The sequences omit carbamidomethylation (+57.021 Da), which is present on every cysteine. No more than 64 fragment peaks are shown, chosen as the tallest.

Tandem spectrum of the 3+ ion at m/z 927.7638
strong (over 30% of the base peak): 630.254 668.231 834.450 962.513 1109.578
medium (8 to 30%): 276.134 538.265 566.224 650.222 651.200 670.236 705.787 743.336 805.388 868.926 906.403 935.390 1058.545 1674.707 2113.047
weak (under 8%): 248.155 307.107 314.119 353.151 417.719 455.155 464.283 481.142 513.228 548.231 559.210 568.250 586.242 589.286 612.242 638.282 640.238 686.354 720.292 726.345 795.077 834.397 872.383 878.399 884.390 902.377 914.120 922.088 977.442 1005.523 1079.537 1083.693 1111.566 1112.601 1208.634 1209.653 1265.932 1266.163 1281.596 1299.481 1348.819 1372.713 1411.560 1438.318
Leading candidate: FDCSSAPGICSDLYVFQPCLAVFK
How sure: 90%
Formula: C125H185N29O37S3
Monoisotopic mass: 2780.2648 Da
Explained intensity: 48%
Bonds covered: 8 of 23
From protein: DnaJ homolog subfamily C member 10 (Dnajc10, Q9DC23)
Location: 401-424
Protein's organism: Mus musculus
Neutral mass: 2780.270 Da
Order not shown by the fragments: F1-A6, P7-I9, C10-L13, P18-L20, A21-K24
Fragment matches: 464.28 y4, 834.45 y7, 962.51 y8, 1109.58 y9, 1208.63 y10, 686.35 y11++, 668.23 b6, 935.39 b9, 650.22 b6-H2O, 640.24 a6, 922.09 parent-NH3+++, 538.27 int. YVFQ, 630.25 int. PGICSD

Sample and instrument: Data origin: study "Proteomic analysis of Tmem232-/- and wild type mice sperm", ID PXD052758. Sample: Mus musculus. Conditions of this sample: material: sperm from caudal epididymis; time: 8 weeks old; multiplexed genotypes: Tmem232 knockout and wild type. Digested with trypsin. The measurements were made on timsTOF Pro. Peaks come from MaxQuant's processed lists, in which most multiply charged fragments are given as 1+.